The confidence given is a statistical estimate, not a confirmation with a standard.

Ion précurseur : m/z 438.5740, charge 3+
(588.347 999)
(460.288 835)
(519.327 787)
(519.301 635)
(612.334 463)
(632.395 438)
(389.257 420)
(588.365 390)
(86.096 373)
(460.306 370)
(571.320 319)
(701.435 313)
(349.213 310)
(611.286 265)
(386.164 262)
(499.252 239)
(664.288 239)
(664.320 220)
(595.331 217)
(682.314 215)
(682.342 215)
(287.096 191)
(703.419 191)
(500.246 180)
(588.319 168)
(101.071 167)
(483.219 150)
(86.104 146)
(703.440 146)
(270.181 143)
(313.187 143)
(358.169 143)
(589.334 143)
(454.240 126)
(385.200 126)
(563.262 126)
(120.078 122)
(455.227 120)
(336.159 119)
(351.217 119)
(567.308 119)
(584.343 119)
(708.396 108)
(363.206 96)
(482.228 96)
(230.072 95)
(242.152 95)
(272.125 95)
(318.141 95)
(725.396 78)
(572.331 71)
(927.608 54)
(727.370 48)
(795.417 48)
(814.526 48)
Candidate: TSFFQALGITTK [near certain]
PTMs: none; Bond coverage: 6 of 11; Neutral mass: 1312.700 Da
Peak labels: 349.213 (y3); 519.327 (y5); 632.395 (y6); 703.440 (y7); 336.159 (b3); 483.219 (b4); 611.286 (b5); 682.314 (b6); 795.417 (b7); 318.141 (b3-H2O); 664.320 (b6-H2O); 86.096 (immonium L/I); 101.071 (immonium Q); 120.078 (immonium F)

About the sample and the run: Species: Homo sapiens. The sample: strain: induced pluripotent stem cell line 606A1, passage 46; material: cell lysate. The peptides come from proteins digested with trypsin. The instrument in this experiment was TripleTOF 5600.